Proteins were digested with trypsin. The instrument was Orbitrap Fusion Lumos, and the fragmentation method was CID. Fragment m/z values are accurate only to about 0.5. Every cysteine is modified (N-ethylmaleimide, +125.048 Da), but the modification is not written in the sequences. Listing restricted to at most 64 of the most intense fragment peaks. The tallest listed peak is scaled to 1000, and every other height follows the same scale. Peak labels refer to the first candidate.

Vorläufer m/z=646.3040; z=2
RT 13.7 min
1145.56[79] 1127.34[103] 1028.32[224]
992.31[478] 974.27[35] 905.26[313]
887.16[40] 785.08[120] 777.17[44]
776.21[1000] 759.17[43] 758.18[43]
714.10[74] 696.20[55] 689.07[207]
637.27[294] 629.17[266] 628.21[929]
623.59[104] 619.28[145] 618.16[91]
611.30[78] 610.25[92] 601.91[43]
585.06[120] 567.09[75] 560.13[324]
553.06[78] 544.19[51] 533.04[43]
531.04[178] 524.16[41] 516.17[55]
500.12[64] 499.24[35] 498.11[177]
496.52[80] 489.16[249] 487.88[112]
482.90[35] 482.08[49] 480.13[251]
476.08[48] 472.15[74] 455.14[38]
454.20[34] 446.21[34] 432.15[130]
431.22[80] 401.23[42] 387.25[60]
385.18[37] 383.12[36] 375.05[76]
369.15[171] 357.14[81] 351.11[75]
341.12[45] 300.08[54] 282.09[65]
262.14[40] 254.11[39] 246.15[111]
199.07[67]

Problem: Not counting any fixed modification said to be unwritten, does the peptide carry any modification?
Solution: No modification to report.

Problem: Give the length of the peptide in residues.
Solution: The peptide has 12 residues.

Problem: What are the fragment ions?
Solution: 246.15 [y2] | 282.09 [b3-H2O] | 300.08 [b3] | 357.14 [y3-H2O] | 369.15 [b4-H2O] | 375.05 [y3] | 472.15 [y4-NH3] | 489.16 [y4] | 496.52 [y9++] | 498.11 [b5-H2O] | 499.24 [b5-H2O M+1] | 516.17 [b5] | 560.13 [y5] | 585.06 [b6-H2O] | 637.27 [precursor-H2O++] | 689.07 [y6] | 714.10 [b7-H2O] | 758.18 [y7-H2O] | 759.17 [y7-NH3] | 776.21 [y7] | 777.17 [y7 M+1] | 905.26 [y8] | 974.27 [y9-H2O] | 992.31 [y9] | 1028.32 [b10-H2O] | 1127.34 [b11-H2O]

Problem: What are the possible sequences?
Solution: EGLSESEANEVK 99%